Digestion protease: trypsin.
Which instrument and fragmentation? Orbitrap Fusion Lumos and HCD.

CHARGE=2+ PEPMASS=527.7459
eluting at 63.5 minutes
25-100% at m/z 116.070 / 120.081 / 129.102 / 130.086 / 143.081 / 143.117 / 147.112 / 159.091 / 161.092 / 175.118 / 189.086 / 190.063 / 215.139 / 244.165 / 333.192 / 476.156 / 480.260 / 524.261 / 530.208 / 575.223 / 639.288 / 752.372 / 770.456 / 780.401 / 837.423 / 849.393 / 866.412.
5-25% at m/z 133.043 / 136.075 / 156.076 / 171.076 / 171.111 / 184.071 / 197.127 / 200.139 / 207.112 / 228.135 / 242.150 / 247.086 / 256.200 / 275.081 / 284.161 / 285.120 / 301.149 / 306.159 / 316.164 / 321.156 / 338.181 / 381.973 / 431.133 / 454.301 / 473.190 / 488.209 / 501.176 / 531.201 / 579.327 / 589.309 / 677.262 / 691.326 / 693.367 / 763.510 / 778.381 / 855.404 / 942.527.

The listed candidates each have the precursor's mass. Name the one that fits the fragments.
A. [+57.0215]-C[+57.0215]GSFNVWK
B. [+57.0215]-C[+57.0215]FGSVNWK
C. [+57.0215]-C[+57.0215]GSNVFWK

C ([+57.0215]-C[+57.0215]GSNVFWK). b and y ion matches: 6 for A, 3 for B and 10 for C.

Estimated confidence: 0.90
Peak identities: y1 +K at 147.112 | y2 +W at 333.192 | y3 +F at 480.260 | y4 +V at 579.327 | y5 +N at 693.367 | y6 +S at 780.401 | y7 +G at 837.423 | b2 +[+57.0215]-C[+57.0215]G at 275.081 | b4 +SN at 476.156 | b5 +V at 575.223 | y1-18 at 129.102 | y1-17 at 130.086 | y2-17 at 316.164 | a1 at 190.063 | a2 at 247.086 | internal SNV at 301.149 | Imm-F at 120.081 | Imm-C(cam) at 133.043 | Imm-W at 159.091